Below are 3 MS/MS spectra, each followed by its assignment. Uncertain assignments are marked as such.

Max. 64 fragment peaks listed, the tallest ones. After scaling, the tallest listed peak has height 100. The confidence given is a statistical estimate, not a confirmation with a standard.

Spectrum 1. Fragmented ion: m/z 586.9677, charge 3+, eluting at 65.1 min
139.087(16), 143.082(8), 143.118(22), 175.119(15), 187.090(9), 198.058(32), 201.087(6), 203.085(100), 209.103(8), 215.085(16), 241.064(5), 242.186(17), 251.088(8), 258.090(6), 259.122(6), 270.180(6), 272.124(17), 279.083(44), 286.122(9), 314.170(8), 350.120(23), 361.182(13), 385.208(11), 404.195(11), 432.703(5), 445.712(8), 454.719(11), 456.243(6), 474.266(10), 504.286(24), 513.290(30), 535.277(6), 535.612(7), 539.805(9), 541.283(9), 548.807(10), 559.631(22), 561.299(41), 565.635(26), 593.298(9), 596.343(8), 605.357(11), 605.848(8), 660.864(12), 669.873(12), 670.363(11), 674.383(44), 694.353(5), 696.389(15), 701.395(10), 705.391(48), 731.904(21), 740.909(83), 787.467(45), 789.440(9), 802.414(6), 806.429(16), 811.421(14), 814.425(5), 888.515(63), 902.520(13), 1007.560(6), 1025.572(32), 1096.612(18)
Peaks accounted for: [(175.119, "y1 +R"), (361.182, "y3 +GE"), (474.266, "y4 +L"), (561.299, "y5 +S"), (674.383, "y6 +L"), (787.467, "y7 +L"), (888.515, "y8 +T"), (1025.572, "y9 +H"), (513.290, "y9^2"), (1096.612, "y10 +A"), (548.807, "y10^2"), (605.357, "y11^2 +L"), (669.873, "y12^2 +E"), (705.391, "y13^2 +A"), (740.909, "y14^2 +A"), (806.429, "y15^2 +M"), (279.083, "b2 +M(ox)M"), (350.120, "b3 +A"), (1007.560, "y9-18"), (504.286, "y9-18^2"), (539.805, "y10-18^2"), (596.343, "y11-18^2"), (660.864, "y12-18^2"), (696.389, "y13-18^2"), (731.904, "y14-18^2"), (215.085, "b2-64"), (286.122, "b3-64"), (251.088, "a2"), (565.635, "precursor-64^3"), (143.082, "internal-AA"), (201.087, "internal-AE"), (203.085, "internal-MA"), (209.103, "internal-AH"), (272.124, "internal-AAE"), (314.170, "internal-AEL"), (385.208, "internal-AAEL")]
Ranking: {"M(ox)MAAELAHTLLSLGER": "60%", "MM(ox)AAELAHTLLSLGER": "35%"}
Protein: Myosin light chain alkali (PSYICH_LOCUS12988, A0A9P0GK47)
Position in protein: 101-116

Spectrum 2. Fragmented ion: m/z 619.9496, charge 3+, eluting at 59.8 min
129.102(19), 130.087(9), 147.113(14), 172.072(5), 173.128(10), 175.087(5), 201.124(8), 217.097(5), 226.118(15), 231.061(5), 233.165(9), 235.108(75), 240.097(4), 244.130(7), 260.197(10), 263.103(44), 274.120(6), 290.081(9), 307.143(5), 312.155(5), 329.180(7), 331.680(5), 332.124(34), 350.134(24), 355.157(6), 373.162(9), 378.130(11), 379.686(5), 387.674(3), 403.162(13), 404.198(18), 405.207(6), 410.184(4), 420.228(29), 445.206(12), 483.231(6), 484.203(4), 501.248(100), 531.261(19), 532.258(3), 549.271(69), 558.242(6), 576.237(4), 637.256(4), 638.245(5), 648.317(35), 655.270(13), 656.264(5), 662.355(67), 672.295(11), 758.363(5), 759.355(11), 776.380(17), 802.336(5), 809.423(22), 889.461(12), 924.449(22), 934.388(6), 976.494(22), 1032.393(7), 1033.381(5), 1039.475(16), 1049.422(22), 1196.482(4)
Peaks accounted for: [(147.113, "y1 +K"), (260.197, "y2 +L"), (420.228, "y3 +C(cam)"), (549.271, "y4 +E"), (662.355, "y5 +L"), (331.680, "y5^2"), (809.423, "y6 +F"), (924.449, "y7 +D"), (1039.475, "y8 +D"), (244.130, "b2 +DK"), (672.295, "b6"), (410.184, "b7^2 +F"), (934.388, "b8 +D"), (1049.422, "b9 +D"), (1196.482, "b10 +F"), (129.102, "y1-18"), (130.087, "y1-17"), (531.261, "y4-18"), (226.118, "b2-18"), (355.157, "b3-18"), (484.203, "b4-17"), (655.270, "b6-17"), (802.336, "b7-17"), (1032.393, "b9-17"), (172.072, "internal-GN"), (231.061, "internal-DD"), (274.120, "internal-C(cam)L"), (290.081, "internal-EC(cam)"), (378.130, "internal-FDD"), (403.162, "internal-LEC(cam)")]
Ranking: {"DKEQGNFDDFLEC(cam)LK": "99%"}
Protein: Myosin light chain alkali (PSYICH_LOCUS12988, A0A9P0GK47)
Position in protein: 77-91
Order not fixed by the main ion series: D1-K2, E3-N6
Likely co-fragmented peptide: DFSLQFPPC(cam)K, 2+, precursor 619.80. Ions: b2 263.103, y2 307.143, b3 350.134, y3 404.198, y4 501.248, y5 648.317, y6 776.380, y7 889.461, y8 976.494

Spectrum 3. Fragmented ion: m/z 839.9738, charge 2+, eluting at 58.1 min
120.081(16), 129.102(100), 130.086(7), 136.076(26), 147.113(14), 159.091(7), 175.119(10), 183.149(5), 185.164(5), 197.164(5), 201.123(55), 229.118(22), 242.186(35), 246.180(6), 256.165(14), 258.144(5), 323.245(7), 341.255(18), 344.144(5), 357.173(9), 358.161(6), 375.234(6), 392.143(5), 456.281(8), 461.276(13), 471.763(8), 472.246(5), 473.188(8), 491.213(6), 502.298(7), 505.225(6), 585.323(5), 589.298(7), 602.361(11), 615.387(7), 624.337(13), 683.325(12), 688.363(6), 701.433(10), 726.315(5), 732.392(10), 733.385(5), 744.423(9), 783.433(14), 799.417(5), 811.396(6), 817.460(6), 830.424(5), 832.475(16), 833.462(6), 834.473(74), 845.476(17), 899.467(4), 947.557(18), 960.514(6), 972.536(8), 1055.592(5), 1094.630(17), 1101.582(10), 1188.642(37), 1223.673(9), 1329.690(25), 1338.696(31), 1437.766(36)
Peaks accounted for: [(147.113, "y1 +K"), (246.180, "y2 +V"), (461.276, "y4 +SQ"), (624.337, "y5 +Y"), (834.473, "y7 +PI"), (947.557, "y8 +L"), (1094.630, "y9 +F"), (1223.673, "y10 +E"), (1338.696, "y11 +D"), (1437.766, "y12 +V"), (783.433, "y13^2 +K"), (242.186, "b2 +LK"), (341.255, "b3 +V"), (456.281, "b4 +D"), (585.323, "b5 +E"), (732.392, "b6 +F"), (845.476, "b7 +L"), (471.763, "b8^2 +P"), (129.102, "y1-18"), (130.086, "y1-17"), (323.245, "b3-18"), (344.144, "internal-VDE"), (392.143, "internal-DEF"), (491.213, "internal-VDEF"), (589.298, "internal-PIYSQ"), (688.363, "internal-PIYSQV"), (120.081, "imm. F"), (136.076, "imm. Y")]
Ranking: {"LKVDEFLPIYSQVK": "99%"}
Protein: Myosin light chain alkali (PSYICH_LOCUS12988, A0A9P0GK47)
Position in protein: 62-75
Order not fixed by the main ion series: S11-Q12

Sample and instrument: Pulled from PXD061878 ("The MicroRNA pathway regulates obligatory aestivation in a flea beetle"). The biological material was derived from Psylliodes chrysocephalus. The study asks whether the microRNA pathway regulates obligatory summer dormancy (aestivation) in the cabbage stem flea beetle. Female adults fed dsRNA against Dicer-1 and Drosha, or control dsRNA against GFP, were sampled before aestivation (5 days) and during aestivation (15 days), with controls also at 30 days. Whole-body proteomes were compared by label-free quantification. Digest: trypsin. Note that the data were acquired on Q Exactive with HCD fragmentation.